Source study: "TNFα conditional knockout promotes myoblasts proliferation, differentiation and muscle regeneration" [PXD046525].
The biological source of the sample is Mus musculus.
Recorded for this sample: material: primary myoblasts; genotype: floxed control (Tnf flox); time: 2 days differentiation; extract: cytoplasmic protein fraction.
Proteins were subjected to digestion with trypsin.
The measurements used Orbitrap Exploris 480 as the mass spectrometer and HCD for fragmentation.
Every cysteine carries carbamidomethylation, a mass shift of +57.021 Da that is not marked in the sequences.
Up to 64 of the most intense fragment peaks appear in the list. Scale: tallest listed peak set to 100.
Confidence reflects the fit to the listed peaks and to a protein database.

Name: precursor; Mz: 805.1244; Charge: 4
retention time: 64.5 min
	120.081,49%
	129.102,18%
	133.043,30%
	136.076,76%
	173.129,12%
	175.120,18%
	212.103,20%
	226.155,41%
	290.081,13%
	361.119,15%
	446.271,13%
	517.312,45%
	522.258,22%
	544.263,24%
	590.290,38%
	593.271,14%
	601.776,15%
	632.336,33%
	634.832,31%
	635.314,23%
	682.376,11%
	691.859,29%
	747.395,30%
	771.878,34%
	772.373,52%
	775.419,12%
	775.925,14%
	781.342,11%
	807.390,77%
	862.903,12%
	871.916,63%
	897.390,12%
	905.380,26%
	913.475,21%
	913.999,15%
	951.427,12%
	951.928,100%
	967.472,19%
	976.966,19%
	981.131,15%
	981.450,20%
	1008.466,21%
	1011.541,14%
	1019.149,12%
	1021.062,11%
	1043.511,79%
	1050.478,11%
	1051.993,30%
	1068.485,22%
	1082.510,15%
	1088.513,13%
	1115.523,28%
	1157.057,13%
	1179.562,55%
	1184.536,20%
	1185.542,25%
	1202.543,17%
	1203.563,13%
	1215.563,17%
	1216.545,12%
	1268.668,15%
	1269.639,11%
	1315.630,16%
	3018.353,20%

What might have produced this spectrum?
{"YNDFLHDPLSLCEACNPKPNAEN[Deamidated]AISAR": 0.98}

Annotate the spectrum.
{"y1": 175.120, "y4": 446.271, "y5": 517.312, "y6": 632.336, "y10": 1043.511, "y10(2+)": 522.258, "y12": 1268.668, "y12(2+)": 634.832, "y13(2+)": 691.859, "y14(2+)": 771.878, "y15(2+)": 807.390, "y16(2+)": 871.916, "y17(2+)": 951.928, "y18(2+)": 1008.466, "y19(2+)": 1051.993, "y21(2+)": 1157.057, "b7": 905.380, "b9": 1115.523, "b10": 1202.543, "b10(2+)": 601.776, "b11": 1315.630, "y16-H2O(2+)": 862.903, "b10-H2O": 1184.536, "b10-NH3": 1185.542, "b10-NH3(2+)": 593.271, "NP internal": 212.103, "PK internal": 226.155, "CE internal": 290.081, "CEA internal": 361.119, "imm F": 120.081, "imm C(cam)": 133.043, "imm Y": 136.076, "y14(2+) iso1": 772.373}

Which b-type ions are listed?
b7, b9, b10 and b11.

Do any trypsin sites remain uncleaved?
Missed cleavages: none.

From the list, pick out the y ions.
y1, y4, y5, y6, y10, y12, y13, y14, y15, y16, y17, y18, y19 and y21.